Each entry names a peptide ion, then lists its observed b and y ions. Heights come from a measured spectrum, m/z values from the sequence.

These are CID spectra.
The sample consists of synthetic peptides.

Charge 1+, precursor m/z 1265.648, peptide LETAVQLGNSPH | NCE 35
-----
415.219 [1.8%] "b4+"
454.204 [4.7%] "y4+"
511.226 [39.9%] "y5+"
514.287 [5.9%] "b5+"
624.310 [60.7%] "y6+"
642.346 [16.8%] "b6+"
752.369 [18.6%] "y7+"
755.430 [28.8%] "b7+"
812.451 [12.8%] "b8+"
851.437 [23.4%] "y8+"
922.474 [15.8%] "y9+"
926.494 [17.2%] "b9+"
1013.526 [100.0%] "b10+"
1023.522 [60.9%] "y10+"
1110.579 [10.2%] "b11+"
1152.564 [4.1%] "y11+"
-----

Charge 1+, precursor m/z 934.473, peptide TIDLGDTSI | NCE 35
-----
320.182 [1.2%] "y3+"
330.166 [8.1%] "b3+"
435.209 [1.2%] "y4+"
443.250 [5.7%] "b4+"
492.230 [9.1%] "y5+"
500.271 [10.0%] "b5+"
605.314 [33.6%] "y6+"
615.298 [30.1%] "b6+"
716.346 [86.9%] "b7+"
720.341 [60.6%] "y7+"
803.378 [100.0%] "b8+"
833.425 [0.4%] "y8+"
-----

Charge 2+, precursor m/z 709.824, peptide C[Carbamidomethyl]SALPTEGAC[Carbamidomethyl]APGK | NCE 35
-----
204.134 [0.1%] "y2+"
248.070 [2.4%] "b2+"
301.187 [14.2%] "y3+"
319.107 [26.1%] "b3+"
372.224 [1.6%] "y4+"
395.182 [0.1%] "y8++"
432.191 [20.6%] "b4+"
445.705 [0.1%] "y9++"
494.232 [2.6%] "y10++"
529.244 [0.6%] "b5+"
532.255 [2.5%] "y5+"
550.774 [2.0%] "y11++"
586.292 [0.3%] "y12++"
603.292 [1.0%] "y6+"
629.808 [0.1%] "y13++"
630.292 [0.8%] "b6+"
660.313 [5.9%] "y7+"
759.334 [3.1%] "b7+"
789.356 [1.5%] "y8+"
816.356 [0.7%] "b8+"
887.393 [2.0%] "b9+"
890.404 [1.3%] "y9+"
987.456 [100.0%] "y10+"
1047.423 [2.1%] "b10+"
1100.541 [9.2%] "y11+"
1118.460 [11.4%] "b11+"
1171.578 [3.0%] "y12+"
1215.513 [0.3%] "b12+"
1258.610 [0.1%] "y13+"
1272.535 [0.5%] "b13+"
-----

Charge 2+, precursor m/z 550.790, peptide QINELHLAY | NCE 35
-----
182.081 [57.3%] "y1+"
242.150 [12.4%] "b2+"
252.134 [0.1%] "y4++"
253.118 [15.6%] "y2+"
308.676 [0.1%] "y5++"
356.193 [2.6%] "b3+"
366.202 [10.3%] "y3+"
368.193 [2.1%] "b6++"
373.198 [0.2%] "y6++"
424.735 [14.0%] "b7++"
430.219 [19.2%] "y7++"
460.253 [100.0%] "b8++"
485.235 [7.6%] "b4+"
503.261 [36.8%] "y4+"
598.320 [6.3%] "b5+"
616.345 [49.1%] "y5+"
735.378 [9.2%] "b6+"
745.388 [16.2%] "y6+"
848.462 [12.4%] "b7+"
859.431 [64.6%] "y7+"
919.500 [29.1%] "b8+"
972.515 [2.2%] "y8+"
-----

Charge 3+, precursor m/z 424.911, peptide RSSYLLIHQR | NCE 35
-----
166.090 [0.5%] "b3++"
175.119 [6.1%] "y1+"
220.622 [23.9%] "y3++"
244.140 [0.8%] "b2+"
247.622 [0.6%] "b4++"
277.164 [21.7%] "y4++"
303.178 [26.3%] "y2+"
304.164 [6.1%] "b5++"
331.172 [2.5%] "b3+"
333.706 [16.2%] "y5++"
360.706 [9.7%] "b6++"
390.248 [4.2%] "y6++"
417.248 [1.9%] "b7++"
440.236 [100.0%] "y3+"
485.777 [11.2%] "b8++"
494.236 [31.9%] "b4+"
515.296 [0.9%] "y8++"
549.806 [7.1%] "b9++"
553.320 [60.4%] "y4+"
558.812 [5.2%] "y9++"
607.320 [65.5%] "b5+"
666.405 [18.3%] "y5+"
720.404 [58.6%] "b6+"
779.489 [0.8%] "y6+"
833.488 [15.3%] "b7+"
970.547 [0.2%] "b8+"
1029.584 [0.1%] "y8+"
-----

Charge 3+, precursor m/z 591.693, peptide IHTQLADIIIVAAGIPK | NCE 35
-----
176.603 [0.1%] "b3++"
179.128 [0.1%] "y3++"
240.632 [0.1%] "b4++"
243.158 [0.6%] "y5++"
244.166 [47.0%] "y2+"
251.150 [0.9%] "b2+"
297.174 [0.2%] "b5++"
328.211 [1.7%] "y7++"
332.692 [0.3%] "b6++"
352.198 [0.2%] "b3+"
357.250 [20.3%] "y3+"
384.753 [10.2%] "y8++"
390.206 [1.3%] "b7++"
414.271 [26.0%] "y4+"
441.295 [5.9%] "y9++"
480.257 [1.8%] "b4+"
485.308 [30.1%] "y5+"
497.837 [1.0%] "y10++"
503.290 [44.5%] "b9++"
555.350 [2.5%] "y11++"
556.345 [34.5%] "y6+"
593.341 [0.4%] "b5+"
609.366 [13.1%] "b11++"
644.885 [18.0%] "b12++"
647.411 [0.4%] "y13++"
655.414 [42.6%] "y7+"
664.378 [2.0%] "b6+"
680.403 [18.8%] "b13++"
708.914 [65.1%] "b14++"
711.440 [0.6%] "y14++"
761.964 [2.6%] "y15++"
765.456 [100.0%] "b15++"
768.498 [33.6%] "y8+"
779.405 [7.8%] "b7+"
813.983 [3.5%] "b16++"
830.493 [0.5%] "y16++"
881.582 [6.9%] "y9+"
892.489 [19.3%] "b8+"
994.666 [0.2%] "y10+"
1005.573 [17.3%] "b9+"
1109.693 [0.4%] "y11+"
1118.657 [2.9%] "b10+"
1217.725 [0.3%] "b11+"
1288.762 [0.1%] "b12+"
1293.814 [0.1%] "y13+"
1359.799 [0.1%] "b13+"
1416.821 [0.8%] "b14+"
1529.905 [0.1%] "b15+"
-----

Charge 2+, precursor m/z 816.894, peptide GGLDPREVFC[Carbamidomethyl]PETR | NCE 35
-----
276.167 [3.0%] "y2+"
343.161 [0.1%] "b4+"
363.182 [0.1%] "b7++"
405.209 [0.1%] "y3+"
440.214 [0.1%] "b5+"
454.718 [0.1%] "y7++"
486.251 [0.2%] "b9++"
502.262 [0.7%] "y4+"
519.240 [0.1%] "y8++"
566.266 [0.1%] "b10++"
596.315 [0.2%] "b6+"
597.290 [0.3%] "y9++"
614.793 [0.2%] "b11++"
645.817 [100.0%] "y10++"
662.293 [0.6%] "y5+"
679.314 [0.1%] "b12++"
703.330 [0.3%] "y11++"
725.358 [0.3%] "b7+"
729.838 [0.1%] "b13++"
788.383 [1.1%] "y13++"
809.361 [0.7%] "y6+"
824.426 [0.1%] "b8+"
908.429 [0.9%] "y7+"
971.495 [0.3%] "b9+"
1037.472 [1.4%] "y8+"
1131.525 [0.4%] "b10+"
1193.573 [0.1%] "y9+"
1228.578 [0.1%] "b11+"
1290.626 [0.1%] "y10+"
1357.620 [1.5%] "b12+"
1458.668 [0.1%] "b13+"
-----

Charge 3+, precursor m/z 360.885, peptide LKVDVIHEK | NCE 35
-----
147.113 [2.1%] "y1+"
171.131 [0.2%] "b3++"
207.111 [6.3%] "y3++"
242.186 [11.8%] "b2+"
263.653 [8.6%] "y4++"
276.155 [4.5%] "y2+"
278.179 [1.4%] "b5++"
313.187 [27.0%] "y5++"
334.721 [1.2%] "b6++"
341.255 [1.8%] "b3+"
370.701 [7.0%] "y6++"
403.250 [4.2%] "b7++"
413.214 [30.7%] "y3+"
420.235 [100.0%] "y7++"
456.282 [15.5%] "b4+"
467.771 [6.2%] "b8++"
484.282 [36.1%] "y8++"
526.298 [11.5%] "y4+"
555.350 [15.7%] "b5+"
625.367 [10.4%] "y5+"
668.434 [2.5%] "b6+"
740.394 [4.9%] "y6+"
805.493 [0.1%] "b7+"
839.462 [1.2%] "y7+"
-----